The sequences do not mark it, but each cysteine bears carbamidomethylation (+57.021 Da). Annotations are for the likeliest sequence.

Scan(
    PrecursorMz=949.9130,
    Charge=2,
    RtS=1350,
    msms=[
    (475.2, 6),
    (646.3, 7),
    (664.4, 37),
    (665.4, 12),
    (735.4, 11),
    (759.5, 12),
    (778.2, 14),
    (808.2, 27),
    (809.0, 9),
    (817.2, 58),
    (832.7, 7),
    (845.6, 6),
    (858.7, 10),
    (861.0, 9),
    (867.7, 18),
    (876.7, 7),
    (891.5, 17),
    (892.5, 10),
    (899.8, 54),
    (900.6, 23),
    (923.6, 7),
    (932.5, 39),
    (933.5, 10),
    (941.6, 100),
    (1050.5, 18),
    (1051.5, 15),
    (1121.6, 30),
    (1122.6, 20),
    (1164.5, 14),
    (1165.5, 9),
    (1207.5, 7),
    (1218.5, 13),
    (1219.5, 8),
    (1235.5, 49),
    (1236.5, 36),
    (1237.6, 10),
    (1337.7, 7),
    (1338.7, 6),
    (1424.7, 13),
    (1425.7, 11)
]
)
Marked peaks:
- 664.4: y6
- 735.4: y7 +A
- 891.5: y8 +R
- 1121.6: y10 +TE
- 1337.7: y12 +TD
- 1424.7: y13 +S
- 475.2: b4
- 778.2: b7 +STD
- 1164.5: b10 +TER
- 1235.5: b11 +A
- 759.5: b14²⁺ +PGK
- 817.2: b15²⁺ +D
- 867.7: b16²⁺ +T
- 861.0: y16-H2O²⁺
- 1218.5: b11-NH3
- 1207.5: a11
- 665.4: y6 isotope
- 892.5: y8 isotope
- 1122.6: y10 isotope
- 1165.5: b10 isotope
- 1219.5: b11-NH3 isotope
- 1338.7: y12 isotope
- 1425.7: y13 isotope
Proposed peptide: CGQESTDTERAPGKDTF - confident, 99%
Elemental formula: C76H119N23O32S | Monoisotopic mass: 1897.8112 Da | Precursor mass error: +0.1 ppm | Explained intensity: 50% | Observed mass: 1897.811 Da

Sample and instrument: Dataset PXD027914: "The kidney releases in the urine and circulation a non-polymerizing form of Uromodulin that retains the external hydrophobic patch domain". Source organism: Homo sapiens. Recorded for this sample: method: Orbitrap Fusion Lumos, chymotrypsin digest, CID. Proteins were proteolysed with chymotrypsin. Which fragmentation method? CID. Expect fragment mass errors of up to 0.5 m/z.